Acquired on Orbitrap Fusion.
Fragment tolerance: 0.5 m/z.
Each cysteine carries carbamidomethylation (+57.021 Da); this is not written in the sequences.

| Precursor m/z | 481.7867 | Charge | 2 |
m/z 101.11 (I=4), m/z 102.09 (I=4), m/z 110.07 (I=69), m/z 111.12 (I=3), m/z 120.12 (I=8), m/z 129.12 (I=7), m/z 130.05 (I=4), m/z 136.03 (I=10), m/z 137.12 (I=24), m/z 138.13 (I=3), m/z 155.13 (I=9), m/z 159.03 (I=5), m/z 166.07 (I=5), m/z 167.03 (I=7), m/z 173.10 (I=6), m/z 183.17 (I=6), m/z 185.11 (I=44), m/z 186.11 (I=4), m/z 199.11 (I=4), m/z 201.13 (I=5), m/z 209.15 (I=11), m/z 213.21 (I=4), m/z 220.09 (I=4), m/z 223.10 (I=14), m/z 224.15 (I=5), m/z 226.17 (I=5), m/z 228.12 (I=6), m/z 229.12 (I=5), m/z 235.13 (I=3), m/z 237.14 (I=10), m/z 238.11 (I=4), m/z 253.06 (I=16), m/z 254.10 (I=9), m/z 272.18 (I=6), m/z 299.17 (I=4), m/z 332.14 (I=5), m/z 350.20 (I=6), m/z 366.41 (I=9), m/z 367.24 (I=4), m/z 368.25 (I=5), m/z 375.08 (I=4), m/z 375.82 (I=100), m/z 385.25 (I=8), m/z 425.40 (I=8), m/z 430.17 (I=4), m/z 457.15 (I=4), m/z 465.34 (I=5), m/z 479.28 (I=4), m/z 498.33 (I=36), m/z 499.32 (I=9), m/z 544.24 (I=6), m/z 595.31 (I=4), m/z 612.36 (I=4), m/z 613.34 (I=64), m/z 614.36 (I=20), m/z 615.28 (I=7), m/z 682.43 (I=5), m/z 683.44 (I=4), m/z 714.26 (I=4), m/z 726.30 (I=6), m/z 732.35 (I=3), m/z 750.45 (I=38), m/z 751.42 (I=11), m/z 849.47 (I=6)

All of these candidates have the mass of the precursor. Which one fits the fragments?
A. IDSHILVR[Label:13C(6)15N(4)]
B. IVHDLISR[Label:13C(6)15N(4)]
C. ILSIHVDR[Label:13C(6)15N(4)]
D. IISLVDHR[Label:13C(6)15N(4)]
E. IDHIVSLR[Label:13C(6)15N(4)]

B, which is IVHDLISR[Label:13C(6)15N(4)].

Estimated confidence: firm
Ions assigned: 110.07 immonium H, 185.11 y1, 213.21 b2, 272.18 y2, 332.14 b3-H2O, 350.20 b3, 368.25 y3-NH3, 375.82 y6²⁺, 385.25 y3, 425.40 y7²⁺, 465.34 b4, 498.33 y4, 499.32 y4 13C, 595.31 y5-H2O, 613.34 y5, 614.36 y5 13C, 732.35 y6-H2O, 750.45 y6, 751.42 y6 13C, 849.47 y7